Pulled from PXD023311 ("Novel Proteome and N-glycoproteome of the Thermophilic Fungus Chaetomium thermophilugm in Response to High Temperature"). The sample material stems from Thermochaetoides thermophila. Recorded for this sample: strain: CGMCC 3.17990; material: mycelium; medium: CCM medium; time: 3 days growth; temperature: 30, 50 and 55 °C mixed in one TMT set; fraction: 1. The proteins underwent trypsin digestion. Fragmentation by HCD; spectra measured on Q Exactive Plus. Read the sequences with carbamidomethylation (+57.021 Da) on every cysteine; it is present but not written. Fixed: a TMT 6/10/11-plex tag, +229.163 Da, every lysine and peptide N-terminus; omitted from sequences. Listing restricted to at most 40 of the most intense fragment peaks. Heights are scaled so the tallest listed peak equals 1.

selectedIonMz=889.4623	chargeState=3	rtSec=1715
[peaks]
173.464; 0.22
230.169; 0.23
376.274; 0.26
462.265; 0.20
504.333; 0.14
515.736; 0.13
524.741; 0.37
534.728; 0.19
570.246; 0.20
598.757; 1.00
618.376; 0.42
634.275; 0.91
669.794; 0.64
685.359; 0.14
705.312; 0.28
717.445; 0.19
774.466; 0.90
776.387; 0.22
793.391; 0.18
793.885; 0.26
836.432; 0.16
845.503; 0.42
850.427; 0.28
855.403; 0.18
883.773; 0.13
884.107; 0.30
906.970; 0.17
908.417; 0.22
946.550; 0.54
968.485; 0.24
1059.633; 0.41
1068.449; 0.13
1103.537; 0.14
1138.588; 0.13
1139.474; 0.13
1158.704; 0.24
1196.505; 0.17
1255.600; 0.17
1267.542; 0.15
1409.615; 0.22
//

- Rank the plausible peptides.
  1. VGDYEDCAGAAAVVITAGVNQK: very strong

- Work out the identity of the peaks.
  230.169 -> cleaved tag, 376.274 -> y(1), 504.333 -> y(2), 618.376 -> y(3), 717.445 -> y(4), 774.466 -> y(5), 793.391 -> b(5), 845.503 -> y(6), 908.417 -> b(6), 946.550 -> y(7), 1059.633 -> y(8), 1068.449 -> b(7), 1158.704 -> y(9), 1196.505 -> b(9), 1267.542 -> b(10), 1409.615 -> b(12)